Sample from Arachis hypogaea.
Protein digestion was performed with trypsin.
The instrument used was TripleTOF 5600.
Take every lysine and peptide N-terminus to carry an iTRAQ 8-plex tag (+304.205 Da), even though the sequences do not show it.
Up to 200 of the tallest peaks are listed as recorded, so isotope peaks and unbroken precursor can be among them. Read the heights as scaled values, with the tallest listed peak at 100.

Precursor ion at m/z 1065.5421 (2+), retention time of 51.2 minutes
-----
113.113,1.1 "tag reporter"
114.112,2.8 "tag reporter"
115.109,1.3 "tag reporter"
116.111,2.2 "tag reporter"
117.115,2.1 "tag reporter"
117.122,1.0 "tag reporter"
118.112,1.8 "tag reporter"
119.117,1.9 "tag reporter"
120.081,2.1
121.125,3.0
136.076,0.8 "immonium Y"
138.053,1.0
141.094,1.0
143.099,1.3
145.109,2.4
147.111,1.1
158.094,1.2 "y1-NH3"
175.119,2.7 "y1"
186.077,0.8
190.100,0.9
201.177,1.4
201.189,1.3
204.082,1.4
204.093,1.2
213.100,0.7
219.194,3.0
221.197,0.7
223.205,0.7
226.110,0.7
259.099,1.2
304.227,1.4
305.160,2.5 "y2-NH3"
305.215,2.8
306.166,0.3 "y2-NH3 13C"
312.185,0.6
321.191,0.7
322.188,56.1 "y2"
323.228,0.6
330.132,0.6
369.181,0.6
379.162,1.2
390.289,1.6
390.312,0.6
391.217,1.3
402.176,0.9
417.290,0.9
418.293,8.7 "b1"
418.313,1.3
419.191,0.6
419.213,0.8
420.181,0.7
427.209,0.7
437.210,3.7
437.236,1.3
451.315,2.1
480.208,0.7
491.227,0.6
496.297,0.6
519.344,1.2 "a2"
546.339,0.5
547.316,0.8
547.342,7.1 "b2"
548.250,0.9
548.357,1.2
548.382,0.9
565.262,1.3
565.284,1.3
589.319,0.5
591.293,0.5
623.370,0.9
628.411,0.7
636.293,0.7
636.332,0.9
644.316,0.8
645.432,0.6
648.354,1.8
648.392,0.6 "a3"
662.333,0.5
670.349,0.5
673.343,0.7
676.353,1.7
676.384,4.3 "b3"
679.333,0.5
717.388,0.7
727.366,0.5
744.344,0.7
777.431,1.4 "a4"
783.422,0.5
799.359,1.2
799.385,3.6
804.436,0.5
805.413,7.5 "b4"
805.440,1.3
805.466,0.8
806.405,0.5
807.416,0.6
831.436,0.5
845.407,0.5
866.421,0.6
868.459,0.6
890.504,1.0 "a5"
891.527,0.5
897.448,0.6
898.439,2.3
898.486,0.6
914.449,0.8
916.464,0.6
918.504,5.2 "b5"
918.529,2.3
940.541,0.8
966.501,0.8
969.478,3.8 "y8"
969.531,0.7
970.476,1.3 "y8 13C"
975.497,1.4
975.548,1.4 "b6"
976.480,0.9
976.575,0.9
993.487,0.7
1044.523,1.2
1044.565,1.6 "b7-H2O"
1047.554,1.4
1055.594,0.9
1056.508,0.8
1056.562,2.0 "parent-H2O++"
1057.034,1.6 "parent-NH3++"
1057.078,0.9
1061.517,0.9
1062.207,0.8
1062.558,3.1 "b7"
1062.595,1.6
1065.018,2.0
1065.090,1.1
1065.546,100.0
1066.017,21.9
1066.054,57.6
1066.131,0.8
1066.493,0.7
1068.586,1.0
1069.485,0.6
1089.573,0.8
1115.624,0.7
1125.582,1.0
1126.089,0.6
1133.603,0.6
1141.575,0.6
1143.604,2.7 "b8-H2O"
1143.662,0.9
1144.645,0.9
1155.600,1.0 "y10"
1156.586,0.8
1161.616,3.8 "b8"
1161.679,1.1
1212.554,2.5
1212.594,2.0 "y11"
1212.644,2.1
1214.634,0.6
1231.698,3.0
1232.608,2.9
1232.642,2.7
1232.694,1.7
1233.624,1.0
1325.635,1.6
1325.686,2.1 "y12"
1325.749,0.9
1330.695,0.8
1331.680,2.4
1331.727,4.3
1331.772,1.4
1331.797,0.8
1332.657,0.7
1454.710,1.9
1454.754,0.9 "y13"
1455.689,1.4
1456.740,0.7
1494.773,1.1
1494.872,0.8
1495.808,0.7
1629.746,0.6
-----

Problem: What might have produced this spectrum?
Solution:
1. IEEELGSVRYAGEAFR, 0.85
2. IEEELGSVAVYAGANFR with an M+1 precursor, 0.15
More than one sequence is compatible with the scan.

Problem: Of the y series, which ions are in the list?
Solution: y1, y2, y8, y10, y11, y12 and y13.

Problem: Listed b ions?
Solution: b1, b2, b3, b4, b5, b6, b7 and b8.

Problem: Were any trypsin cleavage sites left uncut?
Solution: 1, on the C-terminal side of R9.